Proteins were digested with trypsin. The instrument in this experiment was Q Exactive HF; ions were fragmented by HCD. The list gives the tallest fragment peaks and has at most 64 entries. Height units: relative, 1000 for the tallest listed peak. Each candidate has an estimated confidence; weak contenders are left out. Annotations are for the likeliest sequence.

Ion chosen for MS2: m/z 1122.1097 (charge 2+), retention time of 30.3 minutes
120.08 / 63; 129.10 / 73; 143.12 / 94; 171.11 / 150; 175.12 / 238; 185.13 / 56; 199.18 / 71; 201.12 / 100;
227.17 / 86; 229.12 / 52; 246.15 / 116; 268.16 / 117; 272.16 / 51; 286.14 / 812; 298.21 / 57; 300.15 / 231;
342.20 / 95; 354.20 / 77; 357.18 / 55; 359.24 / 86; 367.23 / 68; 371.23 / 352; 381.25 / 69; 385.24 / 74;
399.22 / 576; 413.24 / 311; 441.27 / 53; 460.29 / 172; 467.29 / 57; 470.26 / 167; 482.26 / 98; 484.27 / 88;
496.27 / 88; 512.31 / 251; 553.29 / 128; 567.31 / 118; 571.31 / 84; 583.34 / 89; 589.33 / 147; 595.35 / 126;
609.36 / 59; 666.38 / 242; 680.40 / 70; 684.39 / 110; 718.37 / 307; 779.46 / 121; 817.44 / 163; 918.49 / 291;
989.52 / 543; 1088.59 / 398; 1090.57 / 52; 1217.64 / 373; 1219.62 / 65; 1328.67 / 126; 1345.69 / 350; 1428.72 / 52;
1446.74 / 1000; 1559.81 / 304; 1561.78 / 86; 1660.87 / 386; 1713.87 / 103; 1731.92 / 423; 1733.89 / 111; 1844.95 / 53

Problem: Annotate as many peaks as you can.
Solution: y(1) +R at 175.12 | y(2) +A at 246.15 | y(3) +L at 359.24 | y(4) +T at 460.29 | y(5) +E at 589.33 | y(6) +E at 718.37 | y(7) +V at 817.44 | y(8) +T at 918.49 | y(9) +A at 989.52 | y(10) +V at 1088.59 | y(11) +E at 1217.64 | y(12) +Q at 1345.69 | y(13) +T at 1446.74 | y(14) +L at 1559.81 | y(15) +T at 1660.87 | y(16) +A at 1731.92 | b(2) +VA at 171.11 | b(3) +D at 286.14 | b(4) +L at 399.22 | b(5) +I at 512.31 | b(6) +A at 583.34 | b(7) +T at 684.39 | y(5)-H2O at 571.31 | y(12)-NH3 at 1328.67 | y(13)-H2O at 1428.72 | b(7)-H2O at 666.38 | b(8)-H2O at 779.46 | a(2) at 143.12 | a(4) at 371.23 | internal-IA at 185.13 | internal-LI-CO at 199.18 | internal-TV at 201.12 | internal-LI at 227.17 | internal-DL at 229.12 | internal-VAT at 272.16 | internal-LIA at 298.21 | internal-ADL at 300.15 | internal-DLI at 342.20 | internal-QEV at 357.18 | internal-ADLI at 413.24

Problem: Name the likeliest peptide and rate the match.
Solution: VADLIATLTQEVATVEETLAR (prob. 99%)

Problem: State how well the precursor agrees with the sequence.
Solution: Compared with the calculated m/z (1122.1101), the error amounts to -0.4 ppm.

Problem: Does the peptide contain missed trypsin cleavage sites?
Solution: No missed sites.

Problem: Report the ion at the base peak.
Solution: mz=1446.74; ion=y(13); description=the last 13 residues (TQEVATVEETLAR), charge 1+

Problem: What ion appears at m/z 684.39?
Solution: m/z 684.39 represents b(7), namely the first 7 residues (VADLIAT), charge 1+.